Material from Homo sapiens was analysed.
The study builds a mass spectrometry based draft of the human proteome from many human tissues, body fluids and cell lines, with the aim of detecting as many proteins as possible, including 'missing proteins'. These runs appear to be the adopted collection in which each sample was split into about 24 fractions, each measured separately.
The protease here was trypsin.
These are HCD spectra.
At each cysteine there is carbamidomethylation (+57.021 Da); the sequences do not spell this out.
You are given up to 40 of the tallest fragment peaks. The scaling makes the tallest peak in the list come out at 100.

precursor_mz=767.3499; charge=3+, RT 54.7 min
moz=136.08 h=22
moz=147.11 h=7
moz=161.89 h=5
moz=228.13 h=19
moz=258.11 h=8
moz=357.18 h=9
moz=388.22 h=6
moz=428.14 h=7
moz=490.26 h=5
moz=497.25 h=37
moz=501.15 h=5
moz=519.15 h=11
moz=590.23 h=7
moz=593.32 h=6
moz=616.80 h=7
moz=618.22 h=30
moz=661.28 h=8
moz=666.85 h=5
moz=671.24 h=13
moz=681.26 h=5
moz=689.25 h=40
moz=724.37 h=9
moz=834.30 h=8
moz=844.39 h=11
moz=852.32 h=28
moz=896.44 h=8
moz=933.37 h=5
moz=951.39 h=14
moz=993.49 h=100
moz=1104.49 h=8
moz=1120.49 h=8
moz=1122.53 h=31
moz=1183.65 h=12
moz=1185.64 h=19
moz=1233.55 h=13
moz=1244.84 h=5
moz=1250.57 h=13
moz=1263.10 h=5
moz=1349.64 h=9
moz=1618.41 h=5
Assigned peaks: y1 = 147.11 | y6 = 724.37 | y8 = 896.44 | y9 = 993.49 | y9++ = 497.25 | y10 = 1122.53 | y11 = 1250.57 | y12 = 1349.64 | b5 = 519.15 | b6 = 618.22 | b7 = 689.25 | b8 = 852.32 | b9 = 951.39 | y11-NH3 = 1233.55 | y11-H2O++ = 616.80 | b5-H2O = 501.15 | b7-H2O = 671.24 | b8-H2O = 834.30 | b9-H2O = 933.37 | internal VQ = 228.13 | internal QE = 258.11 | internal VQE = 357.18 | internal YVVQ = 490.26 | internal PGDYEV = 661.28 | imm Y = 136.08
Potential peptides:
* [Acetyl]-DGSCGVAYVVQEPGDYEVSVK - 99%
Mods: acetylation on the N-terminus
Formula: C99H150N24O37S
Bond coverage: 11 of 20
Measured neutral mass: 2299.028 Da